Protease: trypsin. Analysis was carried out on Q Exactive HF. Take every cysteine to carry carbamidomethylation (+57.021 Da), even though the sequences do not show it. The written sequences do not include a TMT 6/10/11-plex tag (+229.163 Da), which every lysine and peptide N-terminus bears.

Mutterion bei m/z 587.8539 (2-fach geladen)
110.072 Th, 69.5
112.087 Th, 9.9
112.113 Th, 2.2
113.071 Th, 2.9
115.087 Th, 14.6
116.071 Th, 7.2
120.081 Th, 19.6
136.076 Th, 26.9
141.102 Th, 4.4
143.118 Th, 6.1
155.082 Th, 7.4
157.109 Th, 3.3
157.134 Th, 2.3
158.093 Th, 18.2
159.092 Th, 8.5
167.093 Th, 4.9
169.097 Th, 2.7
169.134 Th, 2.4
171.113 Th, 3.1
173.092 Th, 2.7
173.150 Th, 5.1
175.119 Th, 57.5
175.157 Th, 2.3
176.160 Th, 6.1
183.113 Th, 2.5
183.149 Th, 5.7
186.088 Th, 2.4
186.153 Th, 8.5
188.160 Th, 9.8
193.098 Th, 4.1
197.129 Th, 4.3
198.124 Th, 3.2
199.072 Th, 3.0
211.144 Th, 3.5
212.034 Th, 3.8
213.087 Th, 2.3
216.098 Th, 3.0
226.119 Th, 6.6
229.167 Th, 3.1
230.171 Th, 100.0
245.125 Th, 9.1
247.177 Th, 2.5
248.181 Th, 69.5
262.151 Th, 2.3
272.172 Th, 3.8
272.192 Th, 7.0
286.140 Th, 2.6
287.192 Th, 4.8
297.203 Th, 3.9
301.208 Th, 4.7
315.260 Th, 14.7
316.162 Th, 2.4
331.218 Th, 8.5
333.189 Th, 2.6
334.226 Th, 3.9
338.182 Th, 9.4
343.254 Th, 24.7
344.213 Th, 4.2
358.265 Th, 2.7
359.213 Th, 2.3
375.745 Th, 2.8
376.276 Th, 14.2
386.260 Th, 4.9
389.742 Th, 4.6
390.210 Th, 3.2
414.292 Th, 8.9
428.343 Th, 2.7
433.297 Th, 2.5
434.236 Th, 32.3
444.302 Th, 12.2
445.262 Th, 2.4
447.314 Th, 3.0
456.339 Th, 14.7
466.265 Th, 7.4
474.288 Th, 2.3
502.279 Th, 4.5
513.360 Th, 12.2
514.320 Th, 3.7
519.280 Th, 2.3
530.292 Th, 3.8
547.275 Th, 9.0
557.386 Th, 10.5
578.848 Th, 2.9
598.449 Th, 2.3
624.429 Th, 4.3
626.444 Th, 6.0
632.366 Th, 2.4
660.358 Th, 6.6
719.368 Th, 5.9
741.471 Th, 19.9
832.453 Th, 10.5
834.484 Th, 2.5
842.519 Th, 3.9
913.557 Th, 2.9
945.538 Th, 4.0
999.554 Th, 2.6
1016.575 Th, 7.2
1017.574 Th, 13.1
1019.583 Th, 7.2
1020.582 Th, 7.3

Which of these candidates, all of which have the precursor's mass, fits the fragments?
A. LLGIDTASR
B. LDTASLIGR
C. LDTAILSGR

The answer is A, LLGIDTASR. The matched b and y ions number 13 for A, 4 for B and 4 for C.

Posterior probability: 99%
Identified fragments: {"y1": 175.119, "y2": 262.151, "y3": 333.189, "y4": 434.236, "y7": 719.368, "y8": 832.453, "b1": 343.254, "b2": 456.339, "b3": 513.360, "b4": 626.444, "b5": 741.471, "b6": 842.519, "b7": 913.557, "y1-H2O": 157.109, "y1-NH3": 158.093, "y2-NH3": 245.125, "y3-NH3": 316.162, "a1": 315.260, "a2": 428.343, "a4": 598.449, "parent-H2O++": 578.848, "int GID": 286.140, "imm R-NH3": 112.087, "cleaved tag": 230.171}